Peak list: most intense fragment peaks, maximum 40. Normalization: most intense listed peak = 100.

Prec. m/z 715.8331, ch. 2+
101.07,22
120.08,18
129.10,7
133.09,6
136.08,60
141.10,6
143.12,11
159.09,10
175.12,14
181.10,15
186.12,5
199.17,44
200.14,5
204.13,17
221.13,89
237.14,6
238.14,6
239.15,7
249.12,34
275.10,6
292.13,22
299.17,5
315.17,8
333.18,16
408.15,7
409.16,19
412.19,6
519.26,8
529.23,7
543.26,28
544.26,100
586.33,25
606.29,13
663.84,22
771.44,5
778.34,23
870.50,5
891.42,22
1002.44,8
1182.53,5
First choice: TFYQIGDSWEK[Carbamidomethyl] (50%); alternatively TFYQIGDSWE[Carbamidomethyl]K (25%)
Fragment assignments for the first candidate: 101.07 [imm. Q], 120.08 [imm. F], 136.08 [imm. Y], 159.09 [imm. W], 186.12 [y1-H2O], 204.13 [y1], 221.13 [a2], 249.12 [b2], 292.13 [internal YQ], 299.17 [internal QIG], 315.17 [y2-H2O], 333.18 [y2], 412.19 [b3], 519.26 [y3], 606.29 [y4], 778.34 [y6], 891.42 [y7], 1002.44 [y8-NH3]

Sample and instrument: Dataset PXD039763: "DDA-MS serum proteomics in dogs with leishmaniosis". The sample material stems from Canis lupus familiaris. Conditions of this sample: material: serum; extract: SCX elution 100 mM NH4HCO3. Digestion: trypsin. Source instrument: Q Exactive.